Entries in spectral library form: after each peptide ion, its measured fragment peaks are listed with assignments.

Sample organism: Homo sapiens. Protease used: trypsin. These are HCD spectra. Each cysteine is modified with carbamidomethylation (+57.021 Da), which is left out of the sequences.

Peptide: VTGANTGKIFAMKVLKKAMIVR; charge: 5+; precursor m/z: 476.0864
120.081	27	imm F
128.107	43	?
129.066	10	int(GA)
129.102	100	?
131.082	10	int(TG-CO)
134.993	7	?
138.092	10	?
159.077	27	int(TG)
173.129	37	a2
175.119	29	y1
186.124	12	int(GK)
201.124	17	b2
216.098	8	int(NT)
242.186	9	int(KI)
253.166	7	?
260.143	7	int(MK)
274.187	9	y2
359.226	16	y6²⁺
387.273	18	y3
400.258	7	int(TGKI)
401.290	14	?
423.274	9	y7²⁺
479.816	9	y8²⁺
508.555	7	?
508.810	7	?
512.318	10	y13³⁺
518.312	39	y4
529.350	21	y9²⁺
530.332	16	?
543.334	7	?
544.826	14	?
545.077	27	?
545.328	15	?
570.086	12	?
570.339	17	?
577.320	7	?
589.349	93	y5
591.346	10	?
593.398	22	y10²⁺
611.715	11	y16³⁺
637.337	7	?
638.346	11	?
642.359	8	?
645.398	18	y17³⁺
654.332	11	?
658.918	19	y11²⁺
677.406	9	?
683.413	16	y18³⁺
683.746	22	y18³⁺ 13C
690.397	11	?
694.437	24	y12²⁺
694.938	24	y12²⁺ 13C
707.092	13	y19³⁺
717.444	65	y6
719.442	8	?
720.430	8	?
726.100	13	y20³⁺
726.434	20	y20³⁺ 13C
767.970	45	y13²⁺
824.511	30	y14²⁺
845.542	30	y7
917.074	10	y16²⁺
958.624	34	y8
1057.691	15	y9
Confidence: very strong

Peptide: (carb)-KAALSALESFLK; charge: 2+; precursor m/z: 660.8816
110.072	8	?
115.244	4	?
120.081	32	imm F
127.087	100	?
129.102	18	y1-H2O
130.086	7	y1-NH3
136.076	7	?
144.113	17	a1
147.113	22	y1
153.102	4	?
157.133	19	int(AL-CO)
163.522	4	?
166.920	5	?
173.129	5	int(LS-CO)
175.118	8	?
183.113	4	int(LS-H2O)
185.128	12	int(AL)
198.124	77	?
201.124	10	int(LS)
215.150	18	a2
226.118	91	b2-NH3
233.165	8	int(FL-CO)
235.107	8	int(SF)
243.145	17	b2
252.134	9	?
254.150	11	int(ALS-H2O)
260.197	16	y2
261.159	6	int(FL)
272.161	13	int(ALS)
279.143	5	?
297.156	66	b3-NH3
314.183	22	b3
325.186	7	?
343.198	6	int(AALS)
346.139	5	?
366.179	4	?
375.168	5	?
383.191	5	?
401.202	11	int(SALE)
407.266	13	y3
414.615	4	?
456.280	4	?
470.220	4	?
476.288	4	y4-H2O
494.297	30	y4
530.257	4	?
605.327	4	y5-H2O
617.290	5	?
623.340	17	y5
635.305	6	?
654.339	4	?
656.354	4	?
710.429	4	?
730.378	4	?
736.425	16	y6
807.461	17	y7
867.651	4	?
894.494	51	y8
1007.580	16	y9
1012.515	4	?
1016.549	4	?
1078.615	21	y10
1149.635	4	?
1267.634	4	?
Confidence: strong